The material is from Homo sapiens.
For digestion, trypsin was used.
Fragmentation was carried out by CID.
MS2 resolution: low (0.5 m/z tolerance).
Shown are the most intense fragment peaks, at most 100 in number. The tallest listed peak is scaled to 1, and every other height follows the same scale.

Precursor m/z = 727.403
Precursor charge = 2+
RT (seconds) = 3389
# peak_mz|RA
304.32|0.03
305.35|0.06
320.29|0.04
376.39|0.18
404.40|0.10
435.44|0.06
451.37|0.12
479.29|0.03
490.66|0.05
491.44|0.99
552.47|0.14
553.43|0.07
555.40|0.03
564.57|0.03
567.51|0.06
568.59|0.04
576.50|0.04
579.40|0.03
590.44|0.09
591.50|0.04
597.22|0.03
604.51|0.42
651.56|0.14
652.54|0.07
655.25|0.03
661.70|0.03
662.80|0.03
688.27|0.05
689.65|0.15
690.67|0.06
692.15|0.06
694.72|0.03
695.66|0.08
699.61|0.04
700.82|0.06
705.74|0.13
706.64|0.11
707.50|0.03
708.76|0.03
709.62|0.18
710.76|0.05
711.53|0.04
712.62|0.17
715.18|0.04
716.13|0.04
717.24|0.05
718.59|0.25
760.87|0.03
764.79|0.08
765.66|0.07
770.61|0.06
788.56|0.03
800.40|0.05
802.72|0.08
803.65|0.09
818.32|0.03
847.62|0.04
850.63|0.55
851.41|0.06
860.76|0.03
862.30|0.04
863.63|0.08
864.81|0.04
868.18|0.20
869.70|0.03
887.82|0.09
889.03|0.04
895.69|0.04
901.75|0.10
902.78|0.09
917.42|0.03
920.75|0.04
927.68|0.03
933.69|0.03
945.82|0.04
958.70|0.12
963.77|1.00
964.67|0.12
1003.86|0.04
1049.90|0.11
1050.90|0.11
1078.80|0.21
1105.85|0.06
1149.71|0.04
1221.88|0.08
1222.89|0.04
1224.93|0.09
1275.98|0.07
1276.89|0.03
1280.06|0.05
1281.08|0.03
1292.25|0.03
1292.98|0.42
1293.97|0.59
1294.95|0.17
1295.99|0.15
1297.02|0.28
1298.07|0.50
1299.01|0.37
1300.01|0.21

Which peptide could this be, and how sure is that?
#1 [TMTpro]-ADIPSVAFSSR | 0.98

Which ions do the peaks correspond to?
y5 at 567.51, y8 at 850.63, y9 at 963.77, y10 at 1078.80, b1 at 376.39, b2 at 491.44, b3 at 604.51, b5 at 788.56, b7 at 958.70, b8 at 1105.85, b5-18 at 770.61, b6-18 at 869.70, a3 at 576.50, parent-18^2 at 718.59, y9 M+1 at 964.67

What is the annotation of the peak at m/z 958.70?
m/z: 958.70 | Ion: b7 | Description: the first 7 residues (ADIPSVA), charge 1+

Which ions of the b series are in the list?
b1, b2, b3, b5, b7 and b8.

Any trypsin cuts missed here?
No missed cleavages.